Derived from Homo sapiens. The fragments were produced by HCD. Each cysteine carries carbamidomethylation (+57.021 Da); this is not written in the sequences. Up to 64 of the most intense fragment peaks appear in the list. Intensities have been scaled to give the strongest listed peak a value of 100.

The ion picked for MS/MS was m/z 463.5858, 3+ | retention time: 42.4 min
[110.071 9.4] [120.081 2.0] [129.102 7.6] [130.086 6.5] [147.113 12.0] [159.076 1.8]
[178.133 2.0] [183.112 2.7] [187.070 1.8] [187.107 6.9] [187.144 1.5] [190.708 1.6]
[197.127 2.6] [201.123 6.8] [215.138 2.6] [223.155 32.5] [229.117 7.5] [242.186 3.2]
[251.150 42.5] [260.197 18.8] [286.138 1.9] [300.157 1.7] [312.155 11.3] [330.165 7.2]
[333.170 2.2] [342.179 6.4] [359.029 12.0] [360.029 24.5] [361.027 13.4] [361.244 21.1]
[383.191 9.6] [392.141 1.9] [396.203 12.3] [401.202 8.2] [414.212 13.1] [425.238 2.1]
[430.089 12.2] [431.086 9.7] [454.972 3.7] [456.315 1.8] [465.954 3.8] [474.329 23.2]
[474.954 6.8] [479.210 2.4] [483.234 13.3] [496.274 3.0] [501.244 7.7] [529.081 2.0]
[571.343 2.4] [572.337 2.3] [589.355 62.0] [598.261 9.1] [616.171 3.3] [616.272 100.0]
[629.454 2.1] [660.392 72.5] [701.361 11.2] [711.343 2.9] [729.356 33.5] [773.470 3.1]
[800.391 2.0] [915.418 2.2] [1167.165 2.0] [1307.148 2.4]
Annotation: y1 +K (147.113), y2 +L (260.197), y3 +T (361.244), y4 +L (474.329), y5 +D (589.355), y6 +A (660.392), y7 +L (773.470), b2 +HI (251.150), b3 +Y (414.212), b4 +S (501.244), b5 +D (616.272), b6 +L (729.356), b7 +A (800.391), b8 +D (915.418), y1-H2O (129.102), y1-NH3 (130.086), y2-H2O (242.186), y4-H2O (456.315), y5-H2O (571.343), b3-H2O (396.203), b4-H2O (483.234), b5-H2O (598.261), b6-H2O (711.343), a2 (223.155), a6 (701.361), int. AD-CO (159.076), int. AD (187.070), int. LT-CO (187.144), int. LT-H2O (197.127), int. DL-CO (201.123), int. LT (215.138), int. DL (229.117), int. DLA (300.157), int. DLT-H2O (312.155), int. DLT (330.165), int. ADLT (401.202), int. IYSD (479.210), immonium H (110.071)
Proposed sequence: HIYSDLADLTLK (firm)
Error: +0.6 ppm
Matched intensity: 80%
Backbone bonds with an ion: 10 of 11
Source protein: 5'-nucleotidase domain-containing protein 3 (NT5DC3, Q86UY8)
Order taken from the database: H1-I2